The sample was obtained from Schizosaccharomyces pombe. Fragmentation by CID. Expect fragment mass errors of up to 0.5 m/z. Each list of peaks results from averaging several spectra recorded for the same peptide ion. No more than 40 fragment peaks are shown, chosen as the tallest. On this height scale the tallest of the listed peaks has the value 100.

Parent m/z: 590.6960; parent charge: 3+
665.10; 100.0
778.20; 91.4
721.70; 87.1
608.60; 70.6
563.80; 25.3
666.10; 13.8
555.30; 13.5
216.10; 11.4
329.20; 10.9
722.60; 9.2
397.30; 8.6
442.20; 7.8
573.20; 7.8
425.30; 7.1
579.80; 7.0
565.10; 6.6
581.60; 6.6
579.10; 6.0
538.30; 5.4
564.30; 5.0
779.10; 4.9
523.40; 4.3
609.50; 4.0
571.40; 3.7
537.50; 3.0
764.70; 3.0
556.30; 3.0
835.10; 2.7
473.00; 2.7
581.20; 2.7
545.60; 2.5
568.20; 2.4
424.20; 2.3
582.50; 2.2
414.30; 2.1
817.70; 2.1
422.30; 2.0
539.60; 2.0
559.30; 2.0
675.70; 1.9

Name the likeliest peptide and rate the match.
TNLLIGLTTSVKPTLAK (99%)

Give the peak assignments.
422.30 [y_8 2+], 473.00 [y_9 2+], 523.40 [y_10 2+], 579.80 [y_11 2+], 608.60 [y_12 2+], 665.10 [y_13 2+], 721.70 [y_14 2+], 778.20 [y_15 2+], 835.10 [y_16 2+], 216.10 [b_2], 329.20 [b_3], 442.20 [b_4], 555.30 [b_5], 424.20 [b_4-H2O], 425.30 [b_4-NH3], 538.30 [b_5-NH3], 556.30 [b_5 isotope]

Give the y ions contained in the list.
y8, y9, y10, y11, y12, y13, y14, y15 and y16.

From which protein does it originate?
General negative regulator of transcription subunit 1 (not1, P87112), residues 158 to 174.

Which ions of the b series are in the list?
b2, b3, b4 and b5.

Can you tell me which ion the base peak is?
The peak at m/z 665.10 comes from y_13 2+, that is, the last 13 residues (IGLTTSVKPTLAK), charge 2+.